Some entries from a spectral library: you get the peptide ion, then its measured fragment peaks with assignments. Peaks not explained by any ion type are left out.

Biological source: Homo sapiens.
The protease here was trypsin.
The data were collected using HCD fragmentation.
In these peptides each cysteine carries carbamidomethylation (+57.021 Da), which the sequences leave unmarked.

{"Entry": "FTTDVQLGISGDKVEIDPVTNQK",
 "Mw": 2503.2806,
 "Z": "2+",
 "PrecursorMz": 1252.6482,
 "data": {"101.07": [5, "imm Q"], "120.08": [8, "imm F"], "129.10": [6, "y_1-H2O"], "147.11": [6, "y_1"], "258.15": [7, "y_2-NH3"], "389.22": [16, "y_3"], "465.20": [15, "b_4"], "490.26": [32, "y_4"], "536.28": [5, "a_5"], "546.26": [6, "b_5-H2O"], "564.26": [5, "b_5"], "668.37": [6, "y_6-H2O"], "669.36": [5, "y_6-NH3"], "673.34": [5, "b_13-NH3++"], "686.38": [100, "y_6"], "692.32": [9, "b_6"], "787.40": [4, "b_7-H2O"], "801.41": [20, "y_7"], "805.41": [14, "b_7"], "914.50": [5, "y_8"], "1020.55": [6, "y_19++"], "1043.54": [16, "y_9"], "1128.59": [7, "y_21++"], "1234.61": [4, "b_12"], "1270.70": [4, "y_11"], "1442.75": [7, "y_13"], "1529.78": [32, "y_14"], "1699.89": [28, "y_16"], "1812.95": [15, "y_17"], "1818.91": [30, "b_17"]}}
Certainty: 99%